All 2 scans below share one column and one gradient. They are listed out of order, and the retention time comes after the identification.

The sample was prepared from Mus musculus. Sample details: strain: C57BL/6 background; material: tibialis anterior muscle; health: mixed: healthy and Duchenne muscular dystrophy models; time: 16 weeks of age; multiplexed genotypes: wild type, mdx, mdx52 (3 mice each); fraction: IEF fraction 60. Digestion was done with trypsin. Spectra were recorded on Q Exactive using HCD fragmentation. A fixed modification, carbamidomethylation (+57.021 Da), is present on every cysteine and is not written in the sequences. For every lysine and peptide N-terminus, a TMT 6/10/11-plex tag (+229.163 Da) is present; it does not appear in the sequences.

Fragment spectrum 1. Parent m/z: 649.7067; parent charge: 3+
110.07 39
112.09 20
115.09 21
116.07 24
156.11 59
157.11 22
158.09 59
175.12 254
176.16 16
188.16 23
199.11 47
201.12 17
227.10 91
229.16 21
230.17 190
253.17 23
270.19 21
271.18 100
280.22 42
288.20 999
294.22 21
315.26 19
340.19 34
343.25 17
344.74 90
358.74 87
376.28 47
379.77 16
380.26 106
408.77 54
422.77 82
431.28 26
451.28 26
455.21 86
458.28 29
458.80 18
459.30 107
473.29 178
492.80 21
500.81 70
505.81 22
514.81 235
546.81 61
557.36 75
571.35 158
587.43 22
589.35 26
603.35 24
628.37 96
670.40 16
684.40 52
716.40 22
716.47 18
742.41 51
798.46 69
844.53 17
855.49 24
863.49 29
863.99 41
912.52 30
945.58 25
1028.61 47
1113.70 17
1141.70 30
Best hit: KEQTM(ox)LPELDLR
Confidence: 99%
Alternative assignments: none close
Marked peaks: 175.12 is y1, 288.20 is y2, 742.41 is y6, 855.49 is y7, 587.43 is b1, 294.22 is b1++, 716.47 is b2, 358.74 is b2++, 844.53 is b3, 422.77 is b3++, 945.58 is b4, 473.29 is b4++, 546.81 is b5++, 603.35 is b6++, 716.40 is b8++, 157.11 is y1-H2O, 158.09 is y1-NH3, 270.19 is y2-H2O, 271.18 is y2-NH3, 1028.61 is b5-CH4SO, 1141.70 is b6-CH4SO, 628.37 is p-CH4SO+++, 199.11 is internal PE-CO, 227.10 is internal PE, 340.19 is internal LPE, 455.21 is internal PELD, 112.09 is imm R-NH3, 230.17 is tag ion
RT (min): 41.6

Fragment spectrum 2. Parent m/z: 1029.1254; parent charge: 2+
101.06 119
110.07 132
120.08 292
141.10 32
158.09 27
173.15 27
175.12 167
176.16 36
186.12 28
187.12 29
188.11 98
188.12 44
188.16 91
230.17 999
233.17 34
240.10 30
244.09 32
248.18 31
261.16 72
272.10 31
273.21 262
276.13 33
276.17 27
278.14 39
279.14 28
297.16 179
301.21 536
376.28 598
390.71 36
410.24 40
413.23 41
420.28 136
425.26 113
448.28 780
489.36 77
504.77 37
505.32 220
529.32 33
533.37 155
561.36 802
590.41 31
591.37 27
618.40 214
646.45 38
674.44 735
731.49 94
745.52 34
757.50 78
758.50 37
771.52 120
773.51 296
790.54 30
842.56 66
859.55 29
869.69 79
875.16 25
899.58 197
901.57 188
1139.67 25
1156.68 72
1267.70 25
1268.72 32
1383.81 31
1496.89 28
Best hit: AFLLVQEPAQIIEK
Confidence: 99%
Alternative assignments: none close
Marked peaks: 376.28 is y1, 505.32 is y2, 618.40 is y3, 731.49 is y4, 859.55 is y5, 1156.68 is y8, 1383.81 is y10, 1496.89 is y11, 301.21 is b1, 448.28 is b2, 561.36 is b3, 674.44 is b4, 773.51 is b5, 901.57 is b6, 273.21 is a1, 420.28 is a2, 533.37 is a3, 646.45 is a4, 745.52 is a5, 233.17 is internal FL-CO, 261.16 is internal FL, 297.16 is internal PAQ, 410.24 is internal PAQI, 120.08 is imm F, 230.17 is tag ion
RT (min): 57.7